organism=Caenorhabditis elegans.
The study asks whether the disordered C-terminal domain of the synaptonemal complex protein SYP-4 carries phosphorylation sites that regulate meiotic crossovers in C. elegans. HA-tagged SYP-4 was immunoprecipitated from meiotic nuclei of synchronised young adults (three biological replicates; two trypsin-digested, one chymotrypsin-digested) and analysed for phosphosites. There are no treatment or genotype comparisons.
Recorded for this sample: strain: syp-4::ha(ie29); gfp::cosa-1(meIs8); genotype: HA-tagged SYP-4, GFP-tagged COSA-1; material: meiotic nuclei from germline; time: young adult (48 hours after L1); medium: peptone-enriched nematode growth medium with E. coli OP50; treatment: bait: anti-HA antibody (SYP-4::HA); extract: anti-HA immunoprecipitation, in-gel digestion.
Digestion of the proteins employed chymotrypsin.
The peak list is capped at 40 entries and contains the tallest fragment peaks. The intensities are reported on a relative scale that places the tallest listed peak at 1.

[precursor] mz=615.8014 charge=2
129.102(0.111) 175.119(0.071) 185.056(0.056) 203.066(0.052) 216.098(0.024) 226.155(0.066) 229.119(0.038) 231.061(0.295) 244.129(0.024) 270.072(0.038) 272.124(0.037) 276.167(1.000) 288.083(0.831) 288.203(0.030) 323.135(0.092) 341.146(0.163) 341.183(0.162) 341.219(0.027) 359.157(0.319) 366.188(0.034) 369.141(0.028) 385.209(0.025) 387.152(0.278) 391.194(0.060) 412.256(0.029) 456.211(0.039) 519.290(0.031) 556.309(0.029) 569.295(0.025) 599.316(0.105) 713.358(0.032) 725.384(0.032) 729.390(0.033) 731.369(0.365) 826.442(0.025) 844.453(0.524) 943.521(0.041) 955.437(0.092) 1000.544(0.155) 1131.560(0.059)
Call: DDGVIDPKDTR
Confidence: firm
Could also be: none
Mods: none | Error: -0.4 ppm | Intensity explained: 87% | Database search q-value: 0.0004 | Observed mass: 1229.588 Da | Cleavage: one end was not made by the enzyme | Residues the ladder does not order: D6-P7
Fragment annotation:
| m/z | ion |
|---|---|
| 175.119 | y1 |
| 203.066 | a2 |
| 226.155 | int PK |
| 229.119 | int ID |
| 231.061 | b2 |
| 244.129 | int KD |
| 270.072 | b3-18 |
| 272.124 | int DGV |
| 276.167 | y2 |
| 288.083 | b3 |
| 341.183 | int DPK |
| 359.157 | a4 |
| 366.188 | y6(2+) |
| 369.141 | b4-18 |
| 385.209 | int DGVI |
| 387.152 | b4 |
| 391.194 | y3 |
| 456.211 | int DPKD |
| 519.290 | y4 |
| 599.316 | y5-17 |
| 713.358 | y6-18 |
| 731.369 | y6 |
| 826.442 | y7-18 |
| 844.453 | y7 |
| 943.521 | y8 |
| 955.437 | b9 |
| 1000.544 | y9 |